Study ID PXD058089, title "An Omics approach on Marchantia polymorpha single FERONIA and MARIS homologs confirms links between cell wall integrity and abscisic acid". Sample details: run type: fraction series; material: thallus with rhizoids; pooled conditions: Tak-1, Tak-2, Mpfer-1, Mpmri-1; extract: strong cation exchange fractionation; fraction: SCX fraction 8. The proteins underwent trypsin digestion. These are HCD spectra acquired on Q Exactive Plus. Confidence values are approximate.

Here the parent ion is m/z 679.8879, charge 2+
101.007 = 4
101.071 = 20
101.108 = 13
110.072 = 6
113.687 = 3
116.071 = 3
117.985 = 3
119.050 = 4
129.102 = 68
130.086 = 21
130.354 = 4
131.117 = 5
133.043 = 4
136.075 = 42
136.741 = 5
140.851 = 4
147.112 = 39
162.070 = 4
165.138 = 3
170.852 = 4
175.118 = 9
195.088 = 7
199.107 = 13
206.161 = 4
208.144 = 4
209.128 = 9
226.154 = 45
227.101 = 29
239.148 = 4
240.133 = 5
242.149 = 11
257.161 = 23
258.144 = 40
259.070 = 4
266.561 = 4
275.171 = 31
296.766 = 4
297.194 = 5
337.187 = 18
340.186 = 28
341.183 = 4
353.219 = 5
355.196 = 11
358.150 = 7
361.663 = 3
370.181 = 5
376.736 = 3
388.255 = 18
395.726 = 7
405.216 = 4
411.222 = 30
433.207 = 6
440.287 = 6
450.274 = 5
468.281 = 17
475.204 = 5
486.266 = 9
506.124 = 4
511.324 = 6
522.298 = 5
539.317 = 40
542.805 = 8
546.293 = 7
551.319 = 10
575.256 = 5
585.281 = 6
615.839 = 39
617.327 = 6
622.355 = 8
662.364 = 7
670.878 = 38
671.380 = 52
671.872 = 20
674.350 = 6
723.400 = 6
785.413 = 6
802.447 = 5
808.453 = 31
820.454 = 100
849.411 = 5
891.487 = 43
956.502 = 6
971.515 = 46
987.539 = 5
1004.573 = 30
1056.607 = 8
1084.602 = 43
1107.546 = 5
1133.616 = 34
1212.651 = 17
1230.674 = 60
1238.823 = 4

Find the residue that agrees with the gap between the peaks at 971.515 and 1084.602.
The distance between the peaks is 113.087, which fits the residue mass of leucine or isoleucine (L/I), 113.084.

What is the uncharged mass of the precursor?
1357.761 Da, from (m/z − 1.00728) × 2.

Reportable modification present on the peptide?
No, nothing to report.

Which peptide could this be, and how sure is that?
#1 KPELAPTAYLQK, probability 0.99

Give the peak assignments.
y7 820.45, y1-18 129.10, y11 1230.67, precursor-18^2+ M+1 671.38, b9 971.52, b2 226.15, b10 1084.60, y8 891.49, imm Y 136.08, b5 539.32, y2-17 258.14, y11^2+ 615.84, y1 147.11, precursor-18^2+ 670.88, y10 1133.62, b8 808.45, y2 275.17, y9 1004.57, int PELA 411.22, int PE 227.10, int PEL 340.19, y2-18 257.16, y1-17 130.09, imm Q 101.07, b3-18 337.19, y3 388.26, b4 468.28, b11 1212.65, int PT 199.11, a1 101.11, int LQ 242.15, b3 355.20, y4 551.32, b2-17 209.13, b9^2+ 486.27, a10 1056.61, b10^2+ 542.81, y5 622.36, int PTAYL 546.29, b8-18^2+ 395.73, a4 440.29, int PTAYLQ 674.35, y6 723.40, a5 511.32, int PTAY 433.21, b4-18 450.27, y7-18 802.45, b2-18 208.14, int APTA 341.18

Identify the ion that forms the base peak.
Identity of m/z 820.454: y7 - the last 7 residues (PTAYLQK), charge 1+.